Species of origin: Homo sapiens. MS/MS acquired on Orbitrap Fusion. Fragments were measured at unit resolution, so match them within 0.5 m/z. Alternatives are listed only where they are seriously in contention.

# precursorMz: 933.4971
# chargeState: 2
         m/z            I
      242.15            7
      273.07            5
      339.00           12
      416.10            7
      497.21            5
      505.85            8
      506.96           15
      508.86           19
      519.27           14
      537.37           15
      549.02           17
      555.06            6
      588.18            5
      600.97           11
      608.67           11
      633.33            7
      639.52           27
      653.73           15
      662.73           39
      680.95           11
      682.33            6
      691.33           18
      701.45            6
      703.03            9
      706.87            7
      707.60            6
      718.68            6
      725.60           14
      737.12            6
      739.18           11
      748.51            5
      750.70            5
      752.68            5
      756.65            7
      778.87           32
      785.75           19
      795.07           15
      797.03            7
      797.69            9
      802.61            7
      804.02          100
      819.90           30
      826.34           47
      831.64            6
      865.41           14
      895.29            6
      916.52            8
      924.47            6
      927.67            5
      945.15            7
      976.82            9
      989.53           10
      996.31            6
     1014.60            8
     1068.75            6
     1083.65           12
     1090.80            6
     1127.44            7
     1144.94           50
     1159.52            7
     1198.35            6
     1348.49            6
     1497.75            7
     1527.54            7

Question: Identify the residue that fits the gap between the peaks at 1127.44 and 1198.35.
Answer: The gap equals 70.91 and corresponds to alanine (A), which has a residue mass of 71.04.

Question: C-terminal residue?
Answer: Lysine, i.e. K.

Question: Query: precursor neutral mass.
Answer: 1864.980 Da, from (m/z − 1.00728) × 2.

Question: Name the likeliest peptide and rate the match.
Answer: K[+8.0142]K[+8.0142]HEEAIHAVAC[+57.0215]HPSK[+8.0142]
ID confidence: confident
Next best: none

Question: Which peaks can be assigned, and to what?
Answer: 242.15 [y2], 273.07 [b2], 339.00 [y3], 739.18 [b6], 797.69 [y14(2+)], 804.02 [b14-H2O(2+)], 865.41 [y15(2+)], 924.47 [p-H2O(2+)], 989.53 [b8], 996.31 [y9-H2O], 1127.44 [y10], 1159.52 [b10], 1198.35 [y11], 1527.54 [b13]

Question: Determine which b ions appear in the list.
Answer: b2, b6, b8, b10 and b13.

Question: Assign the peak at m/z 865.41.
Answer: The ion y15(2+) gives the peak at m/z 865.41; it corresponds to the last 15 residues (KHEEAIHAVACHPSK), charge 2+.

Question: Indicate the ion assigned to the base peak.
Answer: Peak m/z 804.02 -> b14-H2O(2+): the first 14 residues (KKHEEAIHAVACHP), charge 2+ after loss of water.